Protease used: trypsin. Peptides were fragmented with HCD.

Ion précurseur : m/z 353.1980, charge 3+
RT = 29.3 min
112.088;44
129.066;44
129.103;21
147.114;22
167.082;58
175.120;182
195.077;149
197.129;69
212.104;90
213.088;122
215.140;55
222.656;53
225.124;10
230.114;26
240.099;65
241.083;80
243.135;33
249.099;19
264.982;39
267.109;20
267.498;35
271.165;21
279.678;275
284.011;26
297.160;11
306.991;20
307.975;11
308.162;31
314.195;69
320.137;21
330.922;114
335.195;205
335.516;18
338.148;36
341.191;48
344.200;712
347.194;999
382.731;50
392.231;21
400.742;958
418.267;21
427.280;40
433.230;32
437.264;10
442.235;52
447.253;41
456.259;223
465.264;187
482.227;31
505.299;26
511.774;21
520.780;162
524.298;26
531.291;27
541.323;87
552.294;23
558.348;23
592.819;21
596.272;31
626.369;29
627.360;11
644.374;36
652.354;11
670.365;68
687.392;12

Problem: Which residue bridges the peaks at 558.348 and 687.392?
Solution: Delta = 129.044; match: glutamate (E) (residue mass 129.043).

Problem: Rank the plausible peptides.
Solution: QELENIRR
Est. probability: 0.99
Other contenders: none

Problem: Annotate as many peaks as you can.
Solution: R-NH3 immonium at 112.088 | y(1) at 175.120 | internal EL-CO at 215.140 | y(3)++ at 222.656 | internal EL-H2O at 225.124 | a(2) at 230.114 | b(2)-H2O at 240.099 | b(2)-NH3 at 241.083 | internal EL at 243.135 | y(6)+++ at 267.498 | y(4)-NH3++ at 271.165 | y(4)++ at 279.678 | y(2)-NH3 at 314.195 | y(5)-H2O++ at 335.195 | y(5)++ at 344.200 | parent-H2O+++ at 347.194 | y(6)-NH3++ at 392.231 | y(6)++ at 400.742 | y(3)-NH3 at 427.280 | b(7)-H2O++ at 433.230 | b(7)++ at 442.235 | y(7)-H2O++ at 456.259 | y(7)++ at 465.264 | b(4)-H2O at 482.227 | y(4)-NH3 at 541.323 | y(4) at 558.348 | b(5)-H2O at 596.272 | y(5)-NH3 at 670.365 | y(5) at 687.392